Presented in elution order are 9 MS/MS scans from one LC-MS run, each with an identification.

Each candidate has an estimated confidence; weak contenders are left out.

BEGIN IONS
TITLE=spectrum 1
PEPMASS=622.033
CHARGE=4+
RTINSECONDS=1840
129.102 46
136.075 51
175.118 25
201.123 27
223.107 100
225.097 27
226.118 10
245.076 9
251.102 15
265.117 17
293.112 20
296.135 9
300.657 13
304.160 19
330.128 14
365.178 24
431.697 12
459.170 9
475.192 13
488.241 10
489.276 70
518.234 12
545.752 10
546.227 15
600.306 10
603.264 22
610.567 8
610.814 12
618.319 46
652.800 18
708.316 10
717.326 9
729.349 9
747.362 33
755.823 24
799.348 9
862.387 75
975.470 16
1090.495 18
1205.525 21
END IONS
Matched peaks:
m/z 175.12: y1 +R
m/z 304.16: y2 +E
m/z 489.28: y4 +GK
m/z 618.32: y5 +E
m/z 747.36: y6 +E
m/z 862.39: y7 +D
m/z 431.70: y7(2+)
m/z 975.47: y8 +I
m/z 488.24: y8(2+)
m/z 1090.50: y9 +D
m/z 545.75: y9(2+)
m/z 1205.53: y10 +D
m/z 603.26: y10(2+)
m/z 652.80: y11(2+) +V
m/z 717.33: y12(2+) +E
m/z 251.10: b2 +SY
m/z 475.19: b4 +SH
m/z 546.23: b5 +A
m/z 755.82: b13(2+)
m/z 600.31: y5-18
m/z 300.66: y5-18(2+)
m/z 729.35: y6-18
m/z 365.18: y6-18(2+)
m/z 708.32: y12-18(2+)
m/z 223.11: a2
m/z 518.23: a5
m/z 225.10: internal-SH
m/z 245.08: internal-DE
m/z 265.12: internal-YE-28
m/z 293.11: internal-YE
m/z 296.14: internal-SHA
m/z 330.13: internal-VDD
m/z 459.17: internal-EVDD
m/z 136.08: imm(Y)
Match: SYSHATNKYEVDDIDEEGKER 99%
Chemical formula: C104H157N29O42
Theoretical neutral mass: 2484.1041 Da
Organism: Homo sapiens

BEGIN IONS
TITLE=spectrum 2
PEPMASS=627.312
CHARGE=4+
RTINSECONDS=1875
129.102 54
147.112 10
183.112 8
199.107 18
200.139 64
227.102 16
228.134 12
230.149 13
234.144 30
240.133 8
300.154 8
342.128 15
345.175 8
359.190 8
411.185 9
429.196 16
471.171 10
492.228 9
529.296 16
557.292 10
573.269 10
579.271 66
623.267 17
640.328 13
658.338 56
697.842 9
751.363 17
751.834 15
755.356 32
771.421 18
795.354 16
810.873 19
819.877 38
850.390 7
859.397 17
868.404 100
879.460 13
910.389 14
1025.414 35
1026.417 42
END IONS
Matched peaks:
m/z 147.11: y1 +K
m/z 234.14: y2 +S
m/z 492.23: y4 +EE
m/z 623.27: y5 +M
m/z 751.36: y6 +K
m/z 879.46: y7 +K
m/z 697.84: y11(2+)
m/z 755.36: y12(2+) +D
m/z 819.88: y13(2+) +E
m/z 868.40: y14(2+) +P
m/z 579.27: y14(3+)
m/z 230.15: b2 +TK
m/z 359.19: b3 +E
m/z 529.30: b5 +GL
m/z 658.34: b6 +E
m/z 771.42: b7 +L
m/z 129.10: y1-18
m/z 345.18: y3-18
m/z 810.87: y13-18(2+)
m/z 859.40: y14-18(2+)
m/z 640.33: b6-18
m/z 199.11: internal-PE-28
m/z 227.10: internal-PE
m/z 300.15: internal-EGL
m/z 342.13: internal-PED
m/z 429.20: internal-EGLE
m/z 471.17: internal-PEDE
Match: TKEGLELPEDEEEKKKMEESK 99%
Chemical formula: C105H176N26O42S
Theoretical neutral mass: 2505.2156 Da

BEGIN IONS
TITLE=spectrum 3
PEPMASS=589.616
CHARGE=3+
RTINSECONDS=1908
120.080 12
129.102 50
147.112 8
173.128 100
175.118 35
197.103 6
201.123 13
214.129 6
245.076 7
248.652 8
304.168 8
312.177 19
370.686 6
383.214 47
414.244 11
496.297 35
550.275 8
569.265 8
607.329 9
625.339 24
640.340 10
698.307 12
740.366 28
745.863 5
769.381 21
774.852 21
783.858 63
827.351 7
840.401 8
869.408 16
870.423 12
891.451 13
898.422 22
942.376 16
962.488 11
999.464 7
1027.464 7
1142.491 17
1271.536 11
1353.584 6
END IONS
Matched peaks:
m/z 175.12: y1 +R
m/z 312.18: y2 +H
m/z 383.21: y3 +A
m/z 496.30: y4 +L
m/z 248.65: y4(2+)
m/z 625.34: y5 +E
m/z 740.37: y6 +D
m/z 370.69: y6(2+)
m/z 869.41: y7 +E
m/z 1353.58: y11
m/z 783.86: y13(2+) +GR
m/z 840.40: y14(2+) +L
m/z 201.12: b2 +SL
m/z 414.24: b4 +GR
m/z 640.34: b6 +PE
m/z 769.38: b7 +E
m/z 898.42: b8 +E
m/z 1027.46: b9 +E
m/z 1142.49: b10 +D
m/z 1271.54: b11 +E
m/z 607.33: y5-18
m/z 304.17: y5-18(2+)
m/z 774.85: y13-18(2+)
m/z 173.13: a2
m/z 870.42: a8
m/z 999.46: a9
m/z 214.13: internal-GR
m/z 245.08: internal-ED
Match: SLGRPEEEEDELAHR 99%
Chemical formula: C72H115N23O29
Theoretical neutral mass: 1765.8231 Da
Organism: Homo sapiens

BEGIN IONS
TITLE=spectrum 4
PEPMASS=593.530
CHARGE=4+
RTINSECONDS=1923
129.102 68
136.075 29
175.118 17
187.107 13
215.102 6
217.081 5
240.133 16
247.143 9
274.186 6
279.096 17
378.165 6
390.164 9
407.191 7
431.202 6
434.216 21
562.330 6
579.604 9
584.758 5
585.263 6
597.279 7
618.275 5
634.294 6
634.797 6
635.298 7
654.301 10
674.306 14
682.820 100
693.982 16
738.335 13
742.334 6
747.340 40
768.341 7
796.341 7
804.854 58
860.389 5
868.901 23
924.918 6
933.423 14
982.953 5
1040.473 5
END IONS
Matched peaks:
m/z 175.12: y1 +R
m/z 274.19: y2 +V
m/z 434.22: y3 +C[Carbamidomethyl]
m/z 597.28: y4 +Y
m/z 654.30: y5 +G
m/z 768.34: y6 +N
m/z 584.76: y9(2+) +RDE
m/z 634.29: y10(2+) +V
m/z 682.82: y11(2+) +P
m/z 747.34: y12(2+) +E
m/z 804.85: y13(2+) +D
m/z 868.90: y14(2+) +K
m/z 579.60: y14(3+)
m/z 933.42: y15(2+) +E
m/z 982.95: y16(2+) +V
m/z 1040.47: y17(2+) +D
m/z 693.98: y17(3+)
m/z 407.19: b3 +KYD
m/z 635.30: b5 +VE
m/z 674.31: y11-17(2+)
m/z 738.34: y12-18(2+)
m/z 796.34: y13-17(2+)
m/z 860.39: y14-17(2+)
m/z 390.16: b3-17
m/z 618.28: b5-17
m/z 431.20: b7-17(2+)
m/z 187.11: internal-DV-28
m/z 215.10: internal-DV
m/z 279.10: internal-YD
m/z 378.17: internal-YDV
m/z 136.08: imm(Y)
m/z 585.26: y9(2+) iso1
m/z 634.80: y10(2+) iso1
Match: KYDVEKDEPVRDENGYC[Carbamidomethyl]VR 99%
Chemical formula: C100H155N29O36S
Theoretical neutral mass: 2370.0910 Da
Organism: Homo sapiens

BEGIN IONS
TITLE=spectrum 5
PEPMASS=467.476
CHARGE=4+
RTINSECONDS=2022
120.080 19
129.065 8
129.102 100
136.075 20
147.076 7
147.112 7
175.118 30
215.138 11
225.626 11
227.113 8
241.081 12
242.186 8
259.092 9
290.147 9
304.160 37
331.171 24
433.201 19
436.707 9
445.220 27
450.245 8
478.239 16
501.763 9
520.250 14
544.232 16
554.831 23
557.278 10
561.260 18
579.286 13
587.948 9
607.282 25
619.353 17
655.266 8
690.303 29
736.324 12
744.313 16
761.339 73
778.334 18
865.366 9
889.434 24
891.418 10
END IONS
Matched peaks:
m/z 175.12: y1 +R
m/z 304.16: y2 +E
m/z 433.20: y3 +E
m/z 561.26: y4 +Q
m/z 690.30: y5 +E
m/z 761.34: y6 +A
m/z 889.43: y7 +K
m/z 445.22: y7(2+)
m/z 501.76: y8(2+) +I
m/z 331.17: b3 +SSR
m/z 478.24: b4 +F
m/z 607.28: b5 +E
m/z 736.32: b6 +E
m/z 865.37: b7 +E
m/z 544.23: y4-17
m/z 744.31: y6-17
m/z 436.71: y7-17(2+)
m/z 557.28: y9-18(2+)
m/z 147.08: a2
m/z 450.25: a4
m/z 579.29: a5
m/z 241.08: internal-EE-18
m/z 242.19: internal-IK
m/z 259.09: internal-EE
m/z 520.25: internal-SRFE
m/z 120.08: imm(F)
Match: SSRFEEEIKAEQEER 99%
Chemical formula: C77H123N23O31
Theoretical neutral mass: 1865.8755 Da
Organism: Homo sapiens

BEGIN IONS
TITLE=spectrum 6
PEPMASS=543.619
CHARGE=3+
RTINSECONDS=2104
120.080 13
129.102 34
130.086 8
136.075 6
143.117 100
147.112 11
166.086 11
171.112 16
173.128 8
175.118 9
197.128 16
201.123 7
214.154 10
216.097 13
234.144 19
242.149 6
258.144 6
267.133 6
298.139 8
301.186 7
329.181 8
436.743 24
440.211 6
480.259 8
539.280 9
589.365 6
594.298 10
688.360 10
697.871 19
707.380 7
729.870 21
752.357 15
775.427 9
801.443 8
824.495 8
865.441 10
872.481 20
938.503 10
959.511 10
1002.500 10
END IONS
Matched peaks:
m/z 147.11: y1 +K
m/z 234.14: y2 +S
m/z 752.36: y7
m/z 865.44: y8 +L
m/z 1002.50: y9 +H
m/z 729.87: y14(2+)
m/z 171.11: b2 +GI
m/z 258.14: b3 +S
m/z 129.10: y1-18
m/z 130.09: y1-17
m/z 166.09: y3-18(2+)
m/z 688.36: y7-64
m/z 801.44: y8-64
m/z 938.50: y9-64
m/z 697.87: y14-64(2+)
m/z 143.12: a2
m/z 173.13: internal-IS-28
m/z 201.12: internal-IS
m/z 214.15: internal-IQ-28
m/z 216.10: internal-SGA
m/z 242.15: internal-IQ
m/z 329.18: internal-ISGA
Match: GISGAIQHLAGM[Oxidation]KDSK 90%
Chemical formula: C68H117N21O23S
Theoretical neutral mass: 1627.8352 Da
Organism: Homo sapiens

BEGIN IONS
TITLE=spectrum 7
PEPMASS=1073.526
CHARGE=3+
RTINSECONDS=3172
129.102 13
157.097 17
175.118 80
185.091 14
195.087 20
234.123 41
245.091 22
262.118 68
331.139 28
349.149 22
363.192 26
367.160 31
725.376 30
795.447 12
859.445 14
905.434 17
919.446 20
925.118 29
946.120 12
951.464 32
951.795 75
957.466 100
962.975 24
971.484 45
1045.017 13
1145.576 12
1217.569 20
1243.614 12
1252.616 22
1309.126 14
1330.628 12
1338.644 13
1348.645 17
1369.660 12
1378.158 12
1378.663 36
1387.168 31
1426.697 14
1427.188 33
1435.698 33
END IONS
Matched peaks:
m/z 175.12: y1 +R
m/z 725.38: y5
m/z 363.19: y5(2+)
m/z 971.48: y15(2+)
m/z 1045.02: y16(2+) +F
m/z 1252.62: y20(2+)
m/z 1338.64: y22(2+) +GD
m/z 1387.17: y23(2+) +P
m/z 1435.70: y24(2+) +P
m/z 957.47: y24(3+)
m/z 262.12: b2 +NF
m/z 349.15: b3 +S
m/z 962.98: y15-17(2+)
m/z 1243.61: y20-18(2+)
m/z 1378.16: y23-18(2+)
m/z 1378.66: y23-17(2+)
m/z 1426.70: y24-18(2+)
m/z 1427.19: y24-17(2+)
m/z 245.09: b2-17
m/z 331.14: b3-18
m/z 234.12: a2
m/z 157.10: internal-SP-28
m/z 185.09: internal-SP
m/z 367.16: internal-PPGD
Match: NFSPPGDTNSLFPGTWYLERVDEQHRR 90%
Chemical formula: C143H208N42O44
Theoretical neutral mass: 3217.5330 Da
Organism: Homo sapiens

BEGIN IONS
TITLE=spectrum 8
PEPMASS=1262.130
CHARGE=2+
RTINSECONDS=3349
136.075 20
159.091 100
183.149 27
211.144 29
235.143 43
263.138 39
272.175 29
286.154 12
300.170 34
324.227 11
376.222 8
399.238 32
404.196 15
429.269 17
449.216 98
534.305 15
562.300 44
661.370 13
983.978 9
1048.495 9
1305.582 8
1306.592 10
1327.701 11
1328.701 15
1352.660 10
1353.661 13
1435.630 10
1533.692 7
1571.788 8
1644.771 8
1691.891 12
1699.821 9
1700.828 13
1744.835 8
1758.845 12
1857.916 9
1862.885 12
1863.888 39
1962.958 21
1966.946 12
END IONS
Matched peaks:
m/z 429.27: y4
m/z 1327.70: y11
m/z 1699.82: y14 +EQD
m/z 1862.89: y15 +Y
m/z 263.14: b2 +YV
m/z 449.22: b3 +W
m/z 562.30: b4 +L
m/z 661.37: b5 +V
m/z 1352.66: b10
m/z 235.14: a2
m/z 534.31: a4
m/z 183.15: internal-PL-28
m/z 211.14: internal-PL
m/z 272.18: internal-WL-28
m/z 286.15: internal-VW
m/z 300.17: internal-WL
m/z 324.23: internal-PIL
m/z 376.22: internal-LVY
m/z 399.24: internal-VWL
m/z 136.08: imm(Y)
m/z 159.09: imm(W)
m/z 1328.70: y11 iso1
m/z 1353.66: b10 iso1
m/z 1700.83: y14 iso1
Match: YVWLVYEQDRPLKC[Carbamidomethyl]DEPILS 90%
Chemical formula: C116H175N27O34S
Theoretical neutral mass: 2522.2515 Da
Organism: Homo sapiens

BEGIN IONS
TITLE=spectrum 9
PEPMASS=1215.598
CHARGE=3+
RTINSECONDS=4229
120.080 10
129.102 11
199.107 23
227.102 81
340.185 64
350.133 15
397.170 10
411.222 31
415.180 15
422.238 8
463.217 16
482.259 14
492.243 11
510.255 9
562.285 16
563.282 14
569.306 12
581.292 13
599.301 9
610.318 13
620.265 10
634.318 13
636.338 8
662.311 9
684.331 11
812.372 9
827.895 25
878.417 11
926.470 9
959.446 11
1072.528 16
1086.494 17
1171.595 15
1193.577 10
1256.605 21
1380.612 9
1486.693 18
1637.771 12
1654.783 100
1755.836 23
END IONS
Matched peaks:
m/z 422.24: y3 +FQK
m/z 569.31: y4 +F
m/z 684.33: y5 +D
m/z 926.47: y7 +NK
m/z 1086.49: y8 +C[Carbamidomethyl]
m/z 1256.61: y10 +GL
m/z 1486.69: y12 +TE
m/z 1654.78: y14 +PA
m/z 827.90: y14(2+)
m/z 1755.84: y15 +T
m/z 878.42: y15(2+)
m/z 415.18: b4
m/z 599.30: b6 +LA
m/z 129.10: y1-18
m/z 397.17: b4-18
m/z 510.26: b5-18
m/z 581.29: b6-18
m/z 199.11: internal-TP
m/z 227.10: internal-PE
m/z 340.19: internal-PEL
m/z 350.13: internal-SDF
m/z 411.22: internal-PELA
m/z 463.22: internal-SDFI
m/z 482.26: internal-PELAA
m/z 610.32: internal-PELAAQ
m/z 120.08: imm(F)
Match: STPELAAQSDFIVVAC[Carbamidomethyl]SLTPATEGLC[Carbamidomethyl]NKDFFQK 90%
Chemical formula: C160H250N40O53S2
Theoretical neutral mass: 3643.7538 Da
Organism: Homo sapiens

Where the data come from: The sample is from Homo sapiens. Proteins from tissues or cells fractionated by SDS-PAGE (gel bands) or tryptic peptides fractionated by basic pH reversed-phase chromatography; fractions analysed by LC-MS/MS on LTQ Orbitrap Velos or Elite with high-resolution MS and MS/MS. The sample: clinical group: histologically normal; time: fetal; material: liver; extract: basic reversed-phase peptide fractionation; method: basic reversed-phase fractionation, LTQ Orbitrap Elite; fraction: 01. Fragmentation = HCD.